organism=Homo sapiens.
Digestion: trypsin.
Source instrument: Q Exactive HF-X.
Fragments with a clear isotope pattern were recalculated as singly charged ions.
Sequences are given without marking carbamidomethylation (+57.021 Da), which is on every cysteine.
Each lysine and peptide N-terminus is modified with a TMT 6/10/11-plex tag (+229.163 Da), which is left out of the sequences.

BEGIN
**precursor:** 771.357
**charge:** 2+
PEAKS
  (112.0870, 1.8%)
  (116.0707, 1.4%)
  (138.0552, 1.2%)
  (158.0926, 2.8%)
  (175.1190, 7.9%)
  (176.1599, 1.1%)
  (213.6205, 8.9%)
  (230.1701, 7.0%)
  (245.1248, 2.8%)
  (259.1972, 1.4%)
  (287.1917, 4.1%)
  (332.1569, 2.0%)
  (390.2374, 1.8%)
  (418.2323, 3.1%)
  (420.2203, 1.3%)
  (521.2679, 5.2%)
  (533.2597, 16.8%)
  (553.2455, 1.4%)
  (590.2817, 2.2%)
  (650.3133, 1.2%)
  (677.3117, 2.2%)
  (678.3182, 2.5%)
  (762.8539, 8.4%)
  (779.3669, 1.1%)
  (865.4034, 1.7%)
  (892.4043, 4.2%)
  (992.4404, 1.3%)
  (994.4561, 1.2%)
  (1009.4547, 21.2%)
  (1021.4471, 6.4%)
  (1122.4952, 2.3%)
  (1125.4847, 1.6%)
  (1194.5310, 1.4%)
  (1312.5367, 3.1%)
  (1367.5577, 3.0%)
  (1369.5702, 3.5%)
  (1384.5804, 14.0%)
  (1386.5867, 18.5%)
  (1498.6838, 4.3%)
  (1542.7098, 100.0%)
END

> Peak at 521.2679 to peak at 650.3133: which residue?
The match is glutamate (E): gap 129.0454, residue mass 129.0426.

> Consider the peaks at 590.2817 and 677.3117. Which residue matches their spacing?
The interval measures 87.0300 and matches serine (S), residue mass 87.0320.

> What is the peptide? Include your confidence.
1. GMDGSTNETASSR [99%]

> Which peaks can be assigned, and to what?
immonium R-NH3 at 112.0870 | y1-NH3 at 158.0926 | y1 at 175.1190 | cleaved tag at 230.1701 | y2-NH3 at 245.1248 | a1 at 259.1972 | b1 at 287.1917 | y3-NH3 at 332.1569 | a2 at 390.2374 | b2 at 418.2323 | y4 at 420.2203 | y5 at 521.2679 | b3 at 533.2597 | b4 at 590.2817 | y6 at 650.3133 | b5 at 677.3117 | y8 at 865.4034 | b7 at 892.4043 | y10 at 1009.4547 | b8 at 1021.4471 | b9 at 1122.4952